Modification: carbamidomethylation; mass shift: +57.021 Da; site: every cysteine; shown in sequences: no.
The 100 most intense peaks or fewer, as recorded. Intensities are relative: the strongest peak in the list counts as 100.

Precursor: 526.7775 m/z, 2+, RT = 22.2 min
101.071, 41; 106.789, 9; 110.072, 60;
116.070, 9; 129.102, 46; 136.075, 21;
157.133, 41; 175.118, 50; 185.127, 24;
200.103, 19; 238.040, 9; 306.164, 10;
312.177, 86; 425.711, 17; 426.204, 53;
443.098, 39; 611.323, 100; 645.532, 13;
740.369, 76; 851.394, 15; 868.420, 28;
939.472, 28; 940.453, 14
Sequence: IAQEGLEHR
Est. probability: 99%
Elemental formula: C44H73N15O15; Theoretical neutral mass: 1051.5411 Da; Matched intensity: 80%; Cleavages seen: 6 of 8; Protein: UPF0597 protein HMPREF9195_02031 (HMPREF9195_02031, A0AA87TFR5); Observed mass: 1051.540 Da; Order not shown by the fragments: G5-E7
Fragment matches:
- 611.323: y5
- 312.177: y2
- 740.369: y6
- 110.072: imm(H)
- 426.204: y7-NH3++
- 175.118: y1
- 157.133: a2
- 101.071: imm(Q)
- 939.472: y8
- 868.420: y7
- 185.127: b2
- 200.103: internal AQ
- 425.711: y7-H2O++
- 851.394: y7-NH3
- 306.164: y5++

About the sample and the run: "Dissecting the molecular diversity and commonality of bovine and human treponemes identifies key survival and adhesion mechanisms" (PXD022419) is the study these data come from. Experimental condition: material: cell pellet. The digesting enzyme was trypsin. What were the spectra measured on? Q Exactive.